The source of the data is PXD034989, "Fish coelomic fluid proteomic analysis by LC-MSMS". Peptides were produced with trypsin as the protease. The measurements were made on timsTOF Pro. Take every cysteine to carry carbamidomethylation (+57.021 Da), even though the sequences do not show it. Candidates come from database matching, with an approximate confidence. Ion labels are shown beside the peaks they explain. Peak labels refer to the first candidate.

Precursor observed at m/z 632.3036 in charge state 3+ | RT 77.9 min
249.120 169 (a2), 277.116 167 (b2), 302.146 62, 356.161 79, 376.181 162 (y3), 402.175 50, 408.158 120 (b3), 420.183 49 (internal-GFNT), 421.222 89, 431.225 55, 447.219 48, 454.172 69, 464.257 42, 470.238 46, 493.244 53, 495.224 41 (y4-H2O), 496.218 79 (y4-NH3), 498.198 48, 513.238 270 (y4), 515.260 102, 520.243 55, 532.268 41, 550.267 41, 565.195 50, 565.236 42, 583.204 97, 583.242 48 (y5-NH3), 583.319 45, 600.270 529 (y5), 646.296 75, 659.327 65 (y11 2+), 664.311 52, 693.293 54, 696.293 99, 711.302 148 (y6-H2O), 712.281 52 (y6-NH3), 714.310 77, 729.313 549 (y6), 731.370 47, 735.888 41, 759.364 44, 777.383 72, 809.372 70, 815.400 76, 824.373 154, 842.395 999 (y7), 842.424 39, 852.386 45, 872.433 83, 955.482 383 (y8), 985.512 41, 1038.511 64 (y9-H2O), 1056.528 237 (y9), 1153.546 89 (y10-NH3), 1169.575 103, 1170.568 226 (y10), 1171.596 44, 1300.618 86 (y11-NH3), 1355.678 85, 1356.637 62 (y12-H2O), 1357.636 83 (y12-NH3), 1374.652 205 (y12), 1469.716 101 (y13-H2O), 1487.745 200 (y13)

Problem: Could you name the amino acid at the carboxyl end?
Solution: It is lysine (K).

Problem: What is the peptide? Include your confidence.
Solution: FEMLGFNTLLESHNDK
Chance of being right: 0.99

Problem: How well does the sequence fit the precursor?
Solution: The calculated value is m/z 632.3050, and the resulting error is -2.2 ppm.

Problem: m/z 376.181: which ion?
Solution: What appears at m/z 376.181 is y3, namely the last 3 residues (NDK), charge 1+.